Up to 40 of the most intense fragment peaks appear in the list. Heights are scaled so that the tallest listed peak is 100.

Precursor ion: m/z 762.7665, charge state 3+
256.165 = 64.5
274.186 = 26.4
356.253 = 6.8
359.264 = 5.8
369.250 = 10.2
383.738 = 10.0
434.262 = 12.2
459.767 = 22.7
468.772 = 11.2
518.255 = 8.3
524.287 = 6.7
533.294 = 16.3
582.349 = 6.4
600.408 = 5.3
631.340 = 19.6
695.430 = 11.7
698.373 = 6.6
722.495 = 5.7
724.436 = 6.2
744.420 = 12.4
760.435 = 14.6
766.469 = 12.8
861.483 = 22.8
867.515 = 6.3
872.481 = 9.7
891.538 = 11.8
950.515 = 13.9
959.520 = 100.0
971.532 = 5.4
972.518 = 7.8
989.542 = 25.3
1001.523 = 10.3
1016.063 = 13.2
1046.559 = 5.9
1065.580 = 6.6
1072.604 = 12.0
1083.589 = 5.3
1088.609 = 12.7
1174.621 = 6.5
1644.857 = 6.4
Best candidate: [Carbamyl]-VLLPTRPAPPTVEQILEDVR
Confidence: near certain, 99%
Runners-up: none found
PTMs: carbamylation on the N-terminus; Elemental formula: C102H172N28O31; Calculated mass: 2285.2743 Da; Error: +1.5 ppm; Explained intensity: 55%; Backbone bonds with an ion: 10 of 19; Organism: Homo sapiens; Neutral mass: 2285.278 Da
Fragment matches:
| m/z | ion |
|---|---|
| 256.165 | b2+ |
| 274.186 | y2+ |
| 369.250 | b3+ |
| 518.255 | y4+ |
| 631.340 | y5+ |
| 698.373 | y12++ |
| 744.420 | y6+ |
| 872.481 | y7+ |
| 891.538 | b8+ |
| 950.515 | y17-H2O++ |
| 959.520 | y17++ |
| 1001.523 | y8+ |
| 1016.063 | y18++ |
| 1072.604 | y19++ |

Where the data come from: Species: Homo sapiens. Experimental condition: strain: BT-474; material: cultured breast cancer cells; extract: full proteome, hydrophilic strong anion exchange fractionation; fraction: 8. The protease here was trypsin. Fragmentation = HCD.